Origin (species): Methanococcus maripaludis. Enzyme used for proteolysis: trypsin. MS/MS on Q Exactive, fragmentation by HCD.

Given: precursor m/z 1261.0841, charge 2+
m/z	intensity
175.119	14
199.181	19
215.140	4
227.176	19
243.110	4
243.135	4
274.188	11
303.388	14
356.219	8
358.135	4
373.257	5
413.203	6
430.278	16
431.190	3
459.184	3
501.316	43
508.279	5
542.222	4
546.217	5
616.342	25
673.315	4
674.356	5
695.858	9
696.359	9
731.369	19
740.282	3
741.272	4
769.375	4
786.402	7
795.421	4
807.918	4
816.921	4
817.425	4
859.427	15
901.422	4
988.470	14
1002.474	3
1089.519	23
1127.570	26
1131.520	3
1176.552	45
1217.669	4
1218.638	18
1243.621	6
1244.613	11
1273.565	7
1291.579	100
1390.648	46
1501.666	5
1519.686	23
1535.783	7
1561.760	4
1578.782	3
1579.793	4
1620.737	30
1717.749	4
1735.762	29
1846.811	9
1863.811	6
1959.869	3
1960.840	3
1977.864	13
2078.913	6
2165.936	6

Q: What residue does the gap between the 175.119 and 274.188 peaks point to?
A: Between the peaks lies a gap of 99.069, matching valine (V), for which the residue mass is 99.068.

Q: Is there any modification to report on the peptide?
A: The answer is no.

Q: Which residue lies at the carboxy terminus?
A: Residue: arginine (R).

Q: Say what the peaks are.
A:
- y1 +R, 175.119
- y2 +V, 274.188
- y3 +V, 373.257
- y4 +G, 430.278
- y5 +A, 501.316
- y6 +D, 616.342
- y7 +D, 731.369
- y8 +Q, 859.427
- y9 +E, 988.470
- y10 +T, 1089.519
- y11 +S, 1176.552
- y12 +D, 1291.579
- y13 +V, 1390.648
- y14 +E, 1519.686
- y15 +T, 1620.737
- y16 +D, 1735.762
- y17 +Q, 1863.811
- y18 +N, 1977.864
- y19 +T, 2078.913
- y20 +S, 2165.936
- b2 +II, 227.176
- b3 +E, 356.219
- b7, 786.402
- b8 +D, 901.422
- b9 +T, 1002.474
- b10 +E, 1131.520
- y12-H2O, 1273.565
- y14-H2O, 1501.666
- y16-H2O, 1717.749
- y17-NH3, 1846.811
- y18-H2O, 1959.869
- y18-NH3, 1960.840
- b7-NH3, 769.375
- a2, 199.181
- int IE-CO, 215.140
- int NQ, 243.110
- int IE, 243.135
- int NQD, 358.135
- int STNQ, 431.190
- int TNQD, 459.184

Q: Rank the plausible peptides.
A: IIESTNQDTEVDSTEQDDAGVVR
Certainty: 0.99

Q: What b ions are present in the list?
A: b2, b3, b7, b8, b9 and b10.

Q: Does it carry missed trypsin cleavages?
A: No missed cleavages.

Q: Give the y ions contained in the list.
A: y1, y2, y3, y4, y5, y6, y7, y8, y9, y10, y11, y12, y13, y14, y15, y16, y17, y18, y19 and y20.

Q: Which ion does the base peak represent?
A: Assignment for m/z 1291.579: y12, i.e. the last 12 residues (DSTEQDDAGVVR), charge 1+.